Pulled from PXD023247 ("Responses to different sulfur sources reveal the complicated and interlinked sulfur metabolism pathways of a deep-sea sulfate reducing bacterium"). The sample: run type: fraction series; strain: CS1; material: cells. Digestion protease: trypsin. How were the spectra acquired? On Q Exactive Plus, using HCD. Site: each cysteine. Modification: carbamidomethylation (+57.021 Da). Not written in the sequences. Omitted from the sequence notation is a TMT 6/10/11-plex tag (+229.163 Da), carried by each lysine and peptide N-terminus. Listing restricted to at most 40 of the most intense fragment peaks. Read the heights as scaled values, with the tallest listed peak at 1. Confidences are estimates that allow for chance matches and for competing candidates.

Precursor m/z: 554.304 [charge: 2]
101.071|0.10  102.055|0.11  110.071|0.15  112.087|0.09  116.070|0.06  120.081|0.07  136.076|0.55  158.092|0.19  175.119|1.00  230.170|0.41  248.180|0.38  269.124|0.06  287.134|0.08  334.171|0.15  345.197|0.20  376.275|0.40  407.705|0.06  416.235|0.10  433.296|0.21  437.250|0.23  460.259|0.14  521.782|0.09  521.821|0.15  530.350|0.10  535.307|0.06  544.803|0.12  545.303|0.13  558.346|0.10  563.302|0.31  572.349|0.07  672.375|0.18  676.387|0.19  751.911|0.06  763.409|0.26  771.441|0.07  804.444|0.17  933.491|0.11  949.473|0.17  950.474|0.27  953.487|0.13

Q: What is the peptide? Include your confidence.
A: DAFLQER (0.99)

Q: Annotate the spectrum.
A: immonium Q (101.071), immonium E (102.055), immonium R-NH3 (112.087), immonium F (120.081), y1-NH3+ (158.092), y1+ (175.119), whole tag (230.170), y2-NH3+ (287.134), b1+ (345.197), b2+ (416.235), a3+ (535.307), y4+ (545.303), b3+ (563.302), b4+ (676.387), y6+ (763.409), b5+ (804.444), b6+ (933.491)

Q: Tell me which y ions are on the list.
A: y1, y4 and y6.

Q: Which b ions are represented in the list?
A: b1, b2, b3, b4, b5 and b6.